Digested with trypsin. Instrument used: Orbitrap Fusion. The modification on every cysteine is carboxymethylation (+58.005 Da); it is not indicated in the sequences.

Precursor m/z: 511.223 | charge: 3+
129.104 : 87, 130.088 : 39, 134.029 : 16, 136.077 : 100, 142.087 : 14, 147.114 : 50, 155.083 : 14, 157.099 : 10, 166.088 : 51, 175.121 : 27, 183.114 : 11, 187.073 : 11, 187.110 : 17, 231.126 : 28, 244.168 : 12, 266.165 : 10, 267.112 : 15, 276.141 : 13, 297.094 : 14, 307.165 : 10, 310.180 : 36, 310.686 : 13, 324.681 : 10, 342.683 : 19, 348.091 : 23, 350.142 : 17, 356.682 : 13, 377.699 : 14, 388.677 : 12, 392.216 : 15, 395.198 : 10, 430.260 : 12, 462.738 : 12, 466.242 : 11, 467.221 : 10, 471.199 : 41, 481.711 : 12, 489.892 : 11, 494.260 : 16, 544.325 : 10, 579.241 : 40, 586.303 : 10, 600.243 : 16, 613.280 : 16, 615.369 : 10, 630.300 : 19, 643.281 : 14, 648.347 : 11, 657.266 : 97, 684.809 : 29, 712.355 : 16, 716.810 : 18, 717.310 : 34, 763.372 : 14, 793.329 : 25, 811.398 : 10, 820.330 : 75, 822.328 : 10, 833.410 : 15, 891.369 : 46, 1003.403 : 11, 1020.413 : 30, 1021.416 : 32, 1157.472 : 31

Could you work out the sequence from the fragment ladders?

In neutral form, the 3+ precursor at m/z 511.223 has a mass of 1530.647 Da.

y series, read from the C-terminus, beginning at water plus a proton (19.018):
y1 147.114: +128.096 = K
y2 310.180: +163.066 = Y
y3 471.199: +161.019 = C(+58.01)
y4 600.243: +129.044 = E
y5 657.266: +57.023 = G
y6 820.330: +163.064 = Y
y7 891.369: +71.039 = A
y8 1020.413: +129.044 = E
y9 1157.472: +137.059 = H
Remaining mass between the last y ion and MH+: 374.18 = a gap that this step does not resolve

Partial sequence: [gap 374.18]HEAYGECYK.

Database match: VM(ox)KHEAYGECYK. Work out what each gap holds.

- VM(ox)K: calculated 374.199, observed 374.18
Whole peptide: calculated 1530.648 Da, measured 1530.647.

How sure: very high
Interpreted peaks: y1-H2O+ at 129.104, y1-NH3+ at 130.088, imm Y at 136.077, y1+ at 147.114, b2-CH4SO+ at 183.114, internal GE at 187.073, internal KH at 266.165, internal HE at 267.112, internal M(ox)K at 276.141, y2+ at 310.180, internal GEC at 348.091, internal YGE at 350.142, b6++ at 356.682, y3+ at 471.199, b4-H2O+ at 494.260, y9++ at 579.241, y4+ at 600.243, y10++ at 643.281, y5+ at 657.266, y11-CH4SO++ at 684.809, b6+ at 712.355, y11++ at 716.810, y6+ at 820.330, y7+ at 891.369, y8+ at 1020.413, y8+ isotope at 1021.416, y9+ at 1157.472